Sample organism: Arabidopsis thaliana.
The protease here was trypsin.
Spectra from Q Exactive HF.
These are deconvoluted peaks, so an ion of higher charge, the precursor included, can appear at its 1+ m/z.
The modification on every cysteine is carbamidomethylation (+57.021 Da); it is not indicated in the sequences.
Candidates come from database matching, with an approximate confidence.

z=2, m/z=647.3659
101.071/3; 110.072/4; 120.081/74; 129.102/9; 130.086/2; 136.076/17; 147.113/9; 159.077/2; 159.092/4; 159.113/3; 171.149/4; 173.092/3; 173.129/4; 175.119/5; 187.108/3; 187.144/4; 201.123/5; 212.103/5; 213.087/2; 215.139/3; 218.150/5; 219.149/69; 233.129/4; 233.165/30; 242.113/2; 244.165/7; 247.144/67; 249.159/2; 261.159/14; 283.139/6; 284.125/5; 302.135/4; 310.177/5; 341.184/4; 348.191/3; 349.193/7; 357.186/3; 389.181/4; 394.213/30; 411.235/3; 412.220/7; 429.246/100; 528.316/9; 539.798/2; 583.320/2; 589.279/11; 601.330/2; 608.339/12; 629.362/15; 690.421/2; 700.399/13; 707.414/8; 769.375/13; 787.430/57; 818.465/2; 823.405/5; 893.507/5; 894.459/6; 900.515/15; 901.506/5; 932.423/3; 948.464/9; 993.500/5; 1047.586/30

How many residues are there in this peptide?
A total of 12 residues.

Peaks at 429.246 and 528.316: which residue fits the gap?
Observed 99.070, residue mass 99.068, matched to valine (V).

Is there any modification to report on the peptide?
Negative.

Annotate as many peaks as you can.
* 120.081 = F immonium
* 129.102 = y1-H2O
* 130.086 = y1-NH3
* 147.113 = y1
* 159.077 = int(SA)
* 173.092 = int(AT)
* 201.123 = y2-NH3
* 212.103 = int(PN)
* 218.150 = y2
* 219.149 = a2
* 233.165 = int(FL-CO)
* 247.144 = b2
* 261.159 = int(FL)
* 283.139 = int(PNA)
* 348.191 = int(FLS)
* 394.213 = b3
* 411.235 = y4-H2O
* 412.220 = y4-NH3
* 429.246 = y4
* 528.316 = y5
* 629.362 = y6
* 700.399 = y7
* 787.430 = y8
* 900.515 = y9
* 1047.586 = y10

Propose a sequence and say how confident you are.
FVFLSATVPNAK [near certain]